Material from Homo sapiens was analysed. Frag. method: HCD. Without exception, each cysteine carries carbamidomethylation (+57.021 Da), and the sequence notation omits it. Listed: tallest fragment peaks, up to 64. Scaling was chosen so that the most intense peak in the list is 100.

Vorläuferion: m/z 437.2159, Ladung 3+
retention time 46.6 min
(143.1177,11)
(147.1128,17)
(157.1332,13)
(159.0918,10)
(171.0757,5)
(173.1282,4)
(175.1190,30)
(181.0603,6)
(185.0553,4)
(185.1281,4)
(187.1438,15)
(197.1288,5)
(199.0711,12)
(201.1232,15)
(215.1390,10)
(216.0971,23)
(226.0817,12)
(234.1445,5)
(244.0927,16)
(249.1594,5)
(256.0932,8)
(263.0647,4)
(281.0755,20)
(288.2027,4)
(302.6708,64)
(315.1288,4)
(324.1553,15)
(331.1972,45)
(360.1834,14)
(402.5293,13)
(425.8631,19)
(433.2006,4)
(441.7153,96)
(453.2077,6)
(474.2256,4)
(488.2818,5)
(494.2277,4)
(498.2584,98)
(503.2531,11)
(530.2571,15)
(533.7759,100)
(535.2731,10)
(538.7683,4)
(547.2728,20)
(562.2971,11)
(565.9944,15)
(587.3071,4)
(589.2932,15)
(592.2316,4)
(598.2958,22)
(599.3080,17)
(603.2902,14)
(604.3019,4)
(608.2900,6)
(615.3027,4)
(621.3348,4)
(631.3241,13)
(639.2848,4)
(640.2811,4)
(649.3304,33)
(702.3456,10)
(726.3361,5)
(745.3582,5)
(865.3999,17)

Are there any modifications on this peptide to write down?
No, none to report.

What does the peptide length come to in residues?
Residues: 10.

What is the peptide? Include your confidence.
1) NEAIYDICRR 0.99

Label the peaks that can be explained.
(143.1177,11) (unknown)
(147.1128,17) (unknown)
(157.1332,13) (internal-AI-CO)
(159.0918,10) (unknown)
(171.0757,5) (unknown)
(173.1282,4) (unknown)
(175.1190,30) (y1)
(181.0603,6) (unknown)
(185.0553,4) (unknown)
(185.1281,4) (internal-AI)
(187.1438,15) (unknown)
(197.1288,5) (unknown)
(199.0711,12) (unknown)
(201.1232,15) (unknown)
(215.1390,10) (unknown)
(216.0971,23) (a2)
(226.0817,12) (b2-H2O)
(234.1445,5) (unknown)
(244.0927,16) (b2)
(249.1594,5) (unknown)
(256.0932,8) (unknown)
(263.0647,4) (unknown)
(281.0755,20) (unknown)
(288.2027,4) (unknown)
(302.6708,64) (y4^2+)
(315.1288,4) (b3)
(324.1553,15) (unknown)
(331.1972,45) (unknown)
(360.1834,14) (y5^2+)
(402.5293,13) (unknown)
(425.8631,19) (unknown)
(433.2006,4) (y6-NH3^2+)
(441.7153,96) (y6^2+)
(453.2077,6) (unknown)
(474.2256,4) (y3-NH3)
(488.2818,5) (unknown)
(494.2277,4) (unknown)
(498.2584,98) (y7^2+)
(503.2531,11) (unknown)
(530.2571,15) (unknown)
(533.7759,100) (y8^2+)
(535.2731,10) (unknown)
(538.7683,4) (unknown)
(547.2728,20) (unknown)
(562.2971,11) (unknown)
(565.9944,15) (unknown)
(587.3071,4) (y4-NH3)
(589.2932,15) (y9-H2O^2+)
(592.2316,4) (unknown)
(598.2958,22) (y9^2+)
(599.3080,17) (unknown)
(603.2902,14) (unknown)
(604.3019,4) (unknown)
(608.2900,6) (unknown)
(615.3027,4) (unknown)
(621.3348,4) (unknown)
(631.3241,13) (unknown)
(639.2848,4) (unknown)
(640.2811,4) (unknown)
(649.3304,33) (unknown)
(702.3456,10) (unknown)
(726.3361,5) (unknown)
(745.3582,5) (unknown)
(865.3999,17) (y6-NH3)

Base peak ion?
Peak m/z 533.7759 -> y8^2+: the last 8 residues (AIYDICRR), charge 2+.

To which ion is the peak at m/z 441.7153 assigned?
That peak, m/z 441.7153, is y6^2+: the last 6 residues (YDICRR), charge 2+.

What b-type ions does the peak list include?
b2 and b3.

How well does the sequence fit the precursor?
From the calculated m/z, 437.2154, an error of +1.1 ppm follows.